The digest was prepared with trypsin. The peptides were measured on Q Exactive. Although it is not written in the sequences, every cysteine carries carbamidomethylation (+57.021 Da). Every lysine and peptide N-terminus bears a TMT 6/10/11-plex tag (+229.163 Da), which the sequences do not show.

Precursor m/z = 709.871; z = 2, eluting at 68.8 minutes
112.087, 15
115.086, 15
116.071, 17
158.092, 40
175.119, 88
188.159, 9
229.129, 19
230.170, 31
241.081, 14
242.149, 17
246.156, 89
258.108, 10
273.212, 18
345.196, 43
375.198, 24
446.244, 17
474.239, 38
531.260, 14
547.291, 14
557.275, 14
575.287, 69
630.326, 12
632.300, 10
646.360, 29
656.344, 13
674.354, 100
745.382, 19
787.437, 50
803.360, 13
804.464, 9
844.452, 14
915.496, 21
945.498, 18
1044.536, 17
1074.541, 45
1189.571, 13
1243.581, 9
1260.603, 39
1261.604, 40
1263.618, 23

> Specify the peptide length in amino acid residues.
Peptide length = 10 residues.

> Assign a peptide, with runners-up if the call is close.
DETVLQEEAR, probability 99%

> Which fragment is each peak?
112.087: Imm-R-NH3
158.092: y1-NH3
175.119: y1
229.129: y2-NH3
230.170: cleaved tag
242.149: LQ internal
246.156: y2
258.108: QE internal
345.196: b1
375.198: y3
446.244: a2
474.239: b2
547.291: a3
557.275: b3-H2O
575.287: b3
632.300: y5
646.360: a4
656.344: b4-H2O
674.354: b4
745.382: y6
787.437: b5
844.452: y7
915.496: b6
945.498: y8
1044.536: b7
1074.541: y9

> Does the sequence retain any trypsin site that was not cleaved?
No site was missed.